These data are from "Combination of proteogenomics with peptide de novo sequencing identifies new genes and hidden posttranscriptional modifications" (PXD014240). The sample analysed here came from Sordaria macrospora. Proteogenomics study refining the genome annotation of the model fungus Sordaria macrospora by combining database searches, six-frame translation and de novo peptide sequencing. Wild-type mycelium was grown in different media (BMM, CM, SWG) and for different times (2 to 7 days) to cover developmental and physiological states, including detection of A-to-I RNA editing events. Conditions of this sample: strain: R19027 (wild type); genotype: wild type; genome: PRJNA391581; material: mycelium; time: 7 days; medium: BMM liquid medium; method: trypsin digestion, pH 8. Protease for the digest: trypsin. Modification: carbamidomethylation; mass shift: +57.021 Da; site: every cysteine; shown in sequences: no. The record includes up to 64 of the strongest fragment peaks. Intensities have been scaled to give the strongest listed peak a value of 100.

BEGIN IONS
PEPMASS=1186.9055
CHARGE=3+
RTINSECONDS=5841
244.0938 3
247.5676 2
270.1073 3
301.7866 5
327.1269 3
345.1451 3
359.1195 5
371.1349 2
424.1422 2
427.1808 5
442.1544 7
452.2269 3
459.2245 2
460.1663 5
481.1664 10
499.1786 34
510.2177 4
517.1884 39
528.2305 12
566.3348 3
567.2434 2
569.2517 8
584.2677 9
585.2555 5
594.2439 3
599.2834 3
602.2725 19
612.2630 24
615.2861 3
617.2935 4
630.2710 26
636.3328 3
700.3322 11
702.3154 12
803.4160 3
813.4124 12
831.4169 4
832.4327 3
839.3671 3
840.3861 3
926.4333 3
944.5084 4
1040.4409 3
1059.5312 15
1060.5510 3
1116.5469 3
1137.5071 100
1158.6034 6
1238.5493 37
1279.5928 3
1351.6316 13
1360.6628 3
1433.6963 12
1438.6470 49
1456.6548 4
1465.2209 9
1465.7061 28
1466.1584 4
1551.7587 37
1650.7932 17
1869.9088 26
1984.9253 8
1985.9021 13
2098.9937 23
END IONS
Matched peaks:
- internal-GGE, 244.09
- b4+, 359.12
- b5-H2O+, 442.15
- y3+, 452.23
- internal-PLTM[Oxidation], 459.22
- b5+, 460.17
- b6-H2O+, 499.18
- b6+, 517.19
- y9++, 569.25
- a7+, 602.27
- b7-H2O+, 612.26
- y4+, 615.29
- internal-PLTM[Oxidation]SA, 617.29
- b7+, 630.27
- y5+, 702.32
- y6+, 839.37
- y8+, 1040.44
- y9+, 1137.51
- y10+, 1238.55
- y11+, 1351.63
- y12+, 1438.65
- y26++, 1465.22
- y13+, 1551.76
- y14+, 1650.79
- y17+, 1985.90
- y18+, 2098.99
Possible sequences:
- DGGETGIPLTM[Oxidation]SATILDGYVLSLTPNSHSYNYR: firm
Modifications: oxidation on M11 | Formula: C155H240N40O54S | Monoisotopic mass: 3557.6984 Da | Backbone bonds with an ion: 17 of 32 | Protein: Flavin-nucleotide-binding protein (SMACR_03861, A0A8S8ZK57) | Position in protein: 94-126 | Species: Sordaria macrospora | Neutral mass: 3557.695 Da | Order not fixed by the main ion series: D1-E4, P8-I15, D17-Y19, N26-S27, N31-R33